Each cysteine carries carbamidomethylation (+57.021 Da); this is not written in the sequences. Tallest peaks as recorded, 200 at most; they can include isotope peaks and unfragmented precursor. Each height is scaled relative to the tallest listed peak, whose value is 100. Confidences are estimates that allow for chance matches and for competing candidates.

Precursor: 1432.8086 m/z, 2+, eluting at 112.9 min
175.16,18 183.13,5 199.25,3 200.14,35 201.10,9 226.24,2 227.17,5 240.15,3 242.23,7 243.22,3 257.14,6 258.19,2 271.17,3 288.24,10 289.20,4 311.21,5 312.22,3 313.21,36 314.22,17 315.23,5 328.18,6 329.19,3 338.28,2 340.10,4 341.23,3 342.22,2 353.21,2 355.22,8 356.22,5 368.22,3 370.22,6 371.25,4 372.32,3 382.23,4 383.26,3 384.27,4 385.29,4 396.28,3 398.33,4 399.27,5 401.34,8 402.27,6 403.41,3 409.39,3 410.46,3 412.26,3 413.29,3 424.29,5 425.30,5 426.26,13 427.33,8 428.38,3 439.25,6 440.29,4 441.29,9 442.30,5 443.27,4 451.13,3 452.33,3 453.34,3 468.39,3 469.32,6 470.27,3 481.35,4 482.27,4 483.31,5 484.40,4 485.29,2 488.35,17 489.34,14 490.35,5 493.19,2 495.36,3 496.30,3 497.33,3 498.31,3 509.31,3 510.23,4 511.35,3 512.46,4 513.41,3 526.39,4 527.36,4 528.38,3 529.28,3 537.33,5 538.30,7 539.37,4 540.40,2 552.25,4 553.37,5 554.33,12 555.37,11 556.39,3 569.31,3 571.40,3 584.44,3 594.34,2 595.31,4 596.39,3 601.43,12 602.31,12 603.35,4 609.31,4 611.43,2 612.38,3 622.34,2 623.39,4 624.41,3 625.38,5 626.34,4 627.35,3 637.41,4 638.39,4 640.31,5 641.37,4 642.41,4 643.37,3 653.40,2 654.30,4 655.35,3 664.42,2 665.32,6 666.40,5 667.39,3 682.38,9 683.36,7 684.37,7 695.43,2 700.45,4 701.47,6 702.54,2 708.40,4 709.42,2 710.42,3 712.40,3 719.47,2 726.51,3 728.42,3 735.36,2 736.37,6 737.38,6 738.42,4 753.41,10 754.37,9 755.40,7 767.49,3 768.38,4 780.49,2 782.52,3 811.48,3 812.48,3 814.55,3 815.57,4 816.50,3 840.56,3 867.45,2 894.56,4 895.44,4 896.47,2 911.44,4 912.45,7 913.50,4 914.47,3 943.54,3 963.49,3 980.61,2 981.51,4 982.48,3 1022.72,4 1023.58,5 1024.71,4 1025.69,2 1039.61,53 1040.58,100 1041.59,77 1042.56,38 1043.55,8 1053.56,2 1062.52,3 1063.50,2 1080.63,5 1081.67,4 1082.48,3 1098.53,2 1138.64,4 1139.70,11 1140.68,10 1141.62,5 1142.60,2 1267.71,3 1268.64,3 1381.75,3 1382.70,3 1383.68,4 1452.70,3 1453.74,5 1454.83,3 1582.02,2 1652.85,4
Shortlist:
* AQILQQAGTSVLAQANQVTQNVLSLLR | 90%
Bonds covered: 14 of 26 | Precursor neutral mass: 2863.603 Da | Order not shown by the fragments: A1-Q2, G8-T9, S10-Q20
Labelled peaks:
* 175.16 = y1
* 183.13 = b2-NH3
* 200.14 = b2
* 271.17 = y2-NH3
* 288.24 = y2
* 313.21 = b3
* 384.27 = y3-NH3
* 398.33 = a4
* 401.34 = y3
* 426.26 = b4
* 488.35 = y4
* 526.39 = a5
* 537.33 = b5-NH3
* 554.33 = b5
* 584.44 = y5-NH3
* 601.43 = y5
* 664.42 = b6-H2O
* 682.38 = b6
* 700.45 = y6
* 736.37 = b7-NH3
* 753.41 = b7
* 782.52 = a8
* 814.55 = y7
* 894.56 = b9-NH3
* 911.44 = b9
* 980.61 = b10-H2O
* 981.51 = b10-NH3
* 982.48 = b10-NH3 M+1
* 1080.63 = b11-NH3
* 1081.67 = b11-NH3 M+1

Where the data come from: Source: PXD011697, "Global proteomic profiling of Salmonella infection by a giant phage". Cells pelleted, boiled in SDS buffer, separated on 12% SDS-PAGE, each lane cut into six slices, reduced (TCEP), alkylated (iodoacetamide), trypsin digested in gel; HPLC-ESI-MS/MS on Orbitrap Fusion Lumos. Recorded for this sample: organism: Salmonella enterica serovar Typhimurium; material: cells; medium: M9CA medium with glucose. Digest: trypsin. Measurements were performed with Orbitrap Fusion Lumos as the instrument. MS2 resolution: low (0.5 m/z tolerance).